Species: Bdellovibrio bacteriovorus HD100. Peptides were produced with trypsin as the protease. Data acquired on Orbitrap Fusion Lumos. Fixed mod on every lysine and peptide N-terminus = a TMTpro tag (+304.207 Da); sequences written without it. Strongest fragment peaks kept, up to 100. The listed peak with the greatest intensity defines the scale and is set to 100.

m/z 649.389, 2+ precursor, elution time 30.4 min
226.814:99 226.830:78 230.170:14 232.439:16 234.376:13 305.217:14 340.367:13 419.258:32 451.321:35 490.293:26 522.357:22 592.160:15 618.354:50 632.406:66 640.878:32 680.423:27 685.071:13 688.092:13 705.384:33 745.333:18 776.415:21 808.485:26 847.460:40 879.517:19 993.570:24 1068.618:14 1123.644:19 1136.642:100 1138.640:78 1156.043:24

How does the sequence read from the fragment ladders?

Given a precursor m/z of 649.389 and a charge of 2+, the neutral mass equals 1296.763 Da.

y ladder, starting at 19.018 for water plus a proton, read from the C-terminus:
y1 451.321: +432.303 = K(+304.21)
y2 522.357: +71.036 = A
y4 680.423: +158.066 = a gap that fits A + S, or G + T (order open)
y5 808.485: +128.062 = Q
y6 879.517: +71.032 = A
The gap from the last y ion to the whole peptide (MH+) is 418.25, which corresponds to N with the terminal +304.21

b series, reading in from the N-terminus, initial value a proton (1.007):
b1 419.258: +418.251 = N with the terminal +304.21
b2 490.293: +71.035 = A
b3 618.354: +128.061 = Q
b4 705.384: +87.030 = S
b5 776.415: +71.031 = A
b6 847.460: +71.045 = A
End of the b ladder to MH+ - H2O: 432.30 = K(+304.21)

The peptide assignment is NAQSAAK, for which the calculated mass is 1296.765 Da.

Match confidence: 0.99
Peak assignments:
- 305.217: cleaved tag
- 419.258: b(1)
- 451.321: y(1)
- 490.293: b(2)
- 522.357: y(2)
- 618.354: b(3)
- 640.878: parent-NH3^2
- 680.423: y(4)
- 705.384: b(4)
- 776.415: b(5)
- 808.485: y(5)
- 847.460: b(6)
- 879.517: y(6)